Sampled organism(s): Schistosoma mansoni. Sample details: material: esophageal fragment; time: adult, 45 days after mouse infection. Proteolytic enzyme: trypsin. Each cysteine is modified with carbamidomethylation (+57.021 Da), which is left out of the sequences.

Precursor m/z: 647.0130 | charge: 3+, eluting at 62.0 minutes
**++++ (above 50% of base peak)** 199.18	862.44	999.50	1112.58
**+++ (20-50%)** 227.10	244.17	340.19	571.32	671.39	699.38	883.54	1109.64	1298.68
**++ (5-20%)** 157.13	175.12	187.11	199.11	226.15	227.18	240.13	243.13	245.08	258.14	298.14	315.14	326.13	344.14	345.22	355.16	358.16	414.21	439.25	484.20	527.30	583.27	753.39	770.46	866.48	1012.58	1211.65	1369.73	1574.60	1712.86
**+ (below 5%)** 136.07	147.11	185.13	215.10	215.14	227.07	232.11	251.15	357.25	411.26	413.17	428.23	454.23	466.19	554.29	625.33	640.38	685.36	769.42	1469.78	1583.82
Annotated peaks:
immonium Y	136.07
y1	175.12
int(SV)	187.11
int(PE-28)	199.11
a2	199.18
int(DV)	215.10
int(LE-28)	215.14
int(ED-18)	227.07
int(PE)	227.10
b2	227.18
int(VAS-18)	240.13
int(LE)	243.13
int(ED)	245.08
int(LH)	251.15
int(VAS)	258.14
int(EDV-18)	326.13
int(EDV)	344.14
y3	345.22
int(QPE)	355.16
int(LED)	358.16
int(LHY)	414.21
y5-17	554.29
y5	571.32
y12(2+)	685.36
y6	699.38
y7	862.44
y8	999.50
y9	1112.58
y10	1211.65
y11	1298.68
y12	1369.73
y14	1583.82
y15	1712.86
Possible sequences:
- LLEDVASVLHYQPEGIR, firm
Calculated mass: 1938.0211 Da
Intensity explained: 67%
Bonds covered: 12 of 16
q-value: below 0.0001
Protein: Ubiquitin carboxyl-terminal hydrolase 7 (A0A3Q0KIU5)
Species: Schistosoma mansoni
Residues whose order the peaks leave open: D4-V5, P13-E14, G15-I16